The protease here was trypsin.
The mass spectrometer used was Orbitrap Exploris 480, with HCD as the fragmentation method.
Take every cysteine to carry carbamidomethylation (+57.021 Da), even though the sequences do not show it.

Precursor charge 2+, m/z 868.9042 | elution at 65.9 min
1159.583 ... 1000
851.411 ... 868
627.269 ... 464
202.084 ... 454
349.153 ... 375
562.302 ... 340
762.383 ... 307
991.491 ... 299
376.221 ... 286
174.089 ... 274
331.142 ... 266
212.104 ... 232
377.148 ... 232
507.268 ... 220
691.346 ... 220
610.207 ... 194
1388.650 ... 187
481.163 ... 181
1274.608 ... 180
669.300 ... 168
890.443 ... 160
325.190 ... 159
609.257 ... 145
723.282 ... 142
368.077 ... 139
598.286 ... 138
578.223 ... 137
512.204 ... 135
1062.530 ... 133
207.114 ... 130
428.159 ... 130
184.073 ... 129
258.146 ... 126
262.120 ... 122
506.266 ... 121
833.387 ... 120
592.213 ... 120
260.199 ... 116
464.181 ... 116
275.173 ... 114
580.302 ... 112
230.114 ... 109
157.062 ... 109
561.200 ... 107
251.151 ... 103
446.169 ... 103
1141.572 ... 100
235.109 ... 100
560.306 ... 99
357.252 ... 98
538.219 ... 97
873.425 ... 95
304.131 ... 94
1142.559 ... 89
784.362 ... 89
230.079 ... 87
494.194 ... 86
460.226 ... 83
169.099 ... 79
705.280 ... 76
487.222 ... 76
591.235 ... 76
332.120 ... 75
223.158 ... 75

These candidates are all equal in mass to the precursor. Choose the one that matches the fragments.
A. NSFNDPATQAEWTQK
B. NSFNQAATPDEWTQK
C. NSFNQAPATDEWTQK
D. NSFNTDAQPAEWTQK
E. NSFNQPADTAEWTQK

Final answer: A, NSFNDPATQAEWTQK. b and y ions with a match: 14 for A, 8 for B, 8 for C, 9 for D and 9 for E.

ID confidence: 99%
Annotation: y2+ (275.173) | y3+ (376.221) | y4+ (562.302) | y5+ (691.346) | y6+ (762.383) | y7+ (890.443) | y8+ (991.491) | y9+ (1062.530) | y10+ (1159.583) | y11+ (1274.608) | y12+ (1388.650) | b2+ (202.084) | b3+ (349.153) | b5+ (578.223) | y2-NH3+ (258.146) | y10-H2O+ (1141.572) | y10-NH3+ (1142.559) | b2-H2O+ (184.073) | b3-H2O+ (331.142) | b4-NH3+ (446.169) | b5-NH3+ (561.200) | a2+ (174.089) | int PA (169.099) | int SF-CO (207.114) | int TQ-H2O (212.104) | int ND (230.079) | int TQ (230.114) | int SF (235.109) | int FN (262.120) | int FND (377.148) | int SFND (464.181) | int PATQAE (598.286)